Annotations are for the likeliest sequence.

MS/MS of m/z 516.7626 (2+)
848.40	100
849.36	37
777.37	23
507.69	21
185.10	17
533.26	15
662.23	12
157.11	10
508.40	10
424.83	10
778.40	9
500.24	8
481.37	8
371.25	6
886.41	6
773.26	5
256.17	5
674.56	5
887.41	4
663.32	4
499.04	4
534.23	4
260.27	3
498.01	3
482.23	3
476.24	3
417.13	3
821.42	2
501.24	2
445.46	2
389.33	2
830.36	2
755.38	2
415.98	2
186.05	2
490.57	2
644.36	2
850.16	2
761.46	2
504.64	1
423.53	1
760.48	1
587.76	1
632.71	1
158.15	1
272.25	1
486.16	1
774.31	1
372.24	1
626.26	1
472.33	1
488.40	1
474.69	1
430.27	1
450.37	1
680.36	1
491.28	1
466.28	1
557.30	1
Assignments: y2 +IK at 260.27; y4 +SE at 476.24; y5 +G at 533.26; y6 +E at 662.23; y7 +D at 777.37; y8 +A at 848.40; y8²⁺ at 424.83; y9²⁺ +L at 481.37; b2 +AL at 185.10; b3 +A at 256.17; b5 +DE at 500.24; b8 +GSE at 773.26; b9 +I at 886.41; y8-H2O at 830.36; b8-H2O at 755.38; a2 at 157.11; parent-H2O²⁺ at 507.69; b5 M+1 at 501.24; y5 M+1 at 534.23; y6 M+1 at 663.32; b8 M+1 at 774.31; y7 M+1 at 778.40; y8 M+1 at 849.36
Leading candidate: ALADEGSEIK
Conf.: high, 99%
Competing matches: none close
Modified residues: none; Formula: C43H73N11O18; Precursor mass error: -2.8 ppm; Backbone bonds with an ion: 8 of 9; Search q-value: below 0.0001; Order taken from the database: S7-E8

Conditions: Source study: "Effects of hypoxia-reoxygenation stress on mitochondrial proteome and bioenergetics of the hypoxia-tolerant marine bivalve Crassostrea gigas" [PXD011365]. In terms of species, the sample is from Magallana gigas. Recorded for this sample: material: gill mitochondria; extract: phosphoprotein-enriched mitochondrial proteins. Enzyme used for proteolysis: trypsin. The fragment scans are low resolution (about ±0.5 m/z).